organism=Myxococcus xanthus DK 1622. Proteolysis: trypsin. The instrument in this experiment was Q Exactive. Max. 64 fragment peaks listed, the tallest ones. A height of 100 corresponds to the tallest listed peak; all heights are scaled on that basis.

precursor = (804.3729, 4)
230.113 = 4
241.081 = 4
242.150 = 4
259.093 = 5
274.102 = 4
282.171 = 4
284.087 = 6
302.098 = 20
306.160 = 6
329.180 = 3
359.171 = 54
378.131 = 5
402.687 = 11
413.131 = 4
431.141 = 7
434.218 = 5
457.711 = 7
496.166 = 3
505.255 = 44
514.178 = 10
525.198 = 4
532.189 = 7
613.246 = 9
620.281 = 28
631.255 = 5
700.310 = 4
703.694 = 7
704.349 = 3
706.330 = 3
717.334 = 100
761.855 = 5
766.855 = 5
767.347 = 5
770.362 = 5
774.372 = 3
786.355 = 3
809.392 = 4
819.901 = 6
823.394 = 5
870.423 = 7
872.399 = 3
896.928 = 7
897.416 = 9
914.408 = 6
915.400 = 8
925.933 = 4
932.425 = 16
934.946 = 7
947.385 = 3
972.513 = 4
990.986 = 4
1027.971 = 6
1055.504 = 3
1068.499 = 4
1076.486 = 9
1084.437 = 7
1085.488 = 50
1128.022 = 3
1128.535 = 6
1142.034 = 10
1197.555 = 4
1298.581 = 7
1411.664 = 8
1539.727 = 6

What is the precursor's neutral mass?
It is 3213.462 Da, since (m/z − 1.00728) × 4 gives that value.

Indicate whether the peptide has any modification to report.
None to report.

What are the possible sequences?
DGEETVQLTIHGDHLFFDDLQSPDAQMR (0.99)

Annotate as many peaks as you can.
241.081: internal EE-H2O
242.150: internal QL
259.093: internal EE
274.102: a3
284.087: b3-H2O
302.098: b3
306.160: y2
329.180: internal TVQ
359.171: y6++
378.131: internal FDD
402.687: y7++
413.131: b4-H2O
431.141: b4
434.218: y3
457.711: y8-H2O++
505.255: y4
514.178: b5-H2O
525.198: internal FFDD
532.189: b5
613.246: b6-H2O
620.281: y5
631.255: b6
700.310: y6-NH3
717.334: y6
766.855: b14++
786.355: y7-H2O
823.394: b15++
872.399: b8
896.928: b16++
914.408: y8-H2O
915.400: y8-NH3
932.425: y8
1027.971: b18++
1076.486: b19-H2O++
1085.488: b19++
1142.034: b20++
1197.555: b21-NH3++

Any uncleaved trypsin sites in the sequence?
No, none.

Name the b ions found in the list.
b3, b4, b5, b6, b8, b14, b15, b16, b18, b19 and b20.

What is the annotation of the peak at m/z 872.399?
m/z 872.399 is due to b8, that is, the first 8 residues (DGEETVQL), charge 1+.

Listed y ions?
y2, y3, y4, y5, y6, y7 and y8.